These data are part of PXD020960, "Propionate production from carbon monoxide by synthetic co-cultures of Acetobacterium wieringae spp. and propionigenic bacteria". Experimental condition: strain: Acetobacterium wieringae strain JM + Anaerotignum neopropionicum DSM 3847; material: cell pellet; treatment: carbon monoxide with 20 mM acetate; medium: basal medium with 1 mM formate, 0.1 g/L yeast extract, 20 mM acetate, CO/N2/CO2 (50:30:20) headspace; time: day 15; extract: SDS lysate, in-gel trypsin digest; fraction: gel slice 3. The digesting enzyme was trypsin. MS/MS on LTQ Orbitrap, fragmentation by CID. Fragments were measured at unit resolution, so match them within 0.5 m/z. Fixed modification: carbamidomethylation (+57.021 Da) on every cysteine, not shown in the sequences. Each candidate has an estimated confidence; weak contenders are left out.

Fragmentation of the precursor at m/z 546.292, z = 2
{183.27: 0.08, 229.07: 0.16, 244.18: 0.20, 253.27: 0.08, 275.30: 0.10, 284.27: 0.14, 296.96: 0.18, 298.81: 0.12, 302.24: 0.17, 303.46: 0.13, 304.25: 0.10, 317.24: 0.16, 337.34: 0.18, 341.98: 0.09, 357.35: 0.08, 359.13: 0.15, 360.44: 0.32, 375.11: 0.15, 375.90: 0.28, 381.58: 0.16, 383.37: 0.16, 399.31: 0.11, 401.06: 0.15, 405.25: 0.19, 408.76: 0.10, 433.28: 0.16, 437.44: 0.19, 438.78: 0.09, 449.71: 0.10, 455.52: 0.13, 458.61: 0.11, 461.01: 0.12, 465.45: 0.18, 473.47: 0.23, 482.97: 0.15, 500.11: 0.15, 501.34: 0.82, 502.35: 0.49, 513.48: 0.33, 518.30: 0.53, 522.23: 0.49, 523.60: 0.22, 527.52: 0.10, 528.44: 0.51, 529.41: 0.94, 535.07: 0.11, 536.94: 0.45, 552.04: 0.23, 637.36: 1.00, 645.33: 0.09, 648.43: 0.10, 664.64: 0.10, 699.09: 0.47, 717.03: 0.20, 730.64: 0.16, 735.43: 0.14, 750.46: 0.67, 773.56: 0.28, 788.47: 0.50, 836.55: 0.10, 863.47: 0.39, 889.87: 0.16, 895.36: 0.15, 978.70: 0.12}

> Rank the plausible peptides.
- EVLLDFAER [confident, 99%]

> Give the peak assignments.
b2 (229.07) | y3 (375.11) | y6^2 (375.90) | y4 (522.23) | precursor-H2O^2 (536.94) | y5 (637.36) | y6 (750.46) | b7 (788.47) | y7 (863.47)

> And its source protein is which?
Translation initiation factor IF-3 (infC, A0A5D0WIA2, Acetobacterium wieringae), residues 139 to 147.

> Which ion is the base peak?
m/z 637.36 is y5: the last 5 residues (DFAER), charge 1+.

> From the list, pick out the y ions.
y3, y4, y5, y6 and y7.

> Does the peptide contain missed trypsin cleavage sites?
No, none.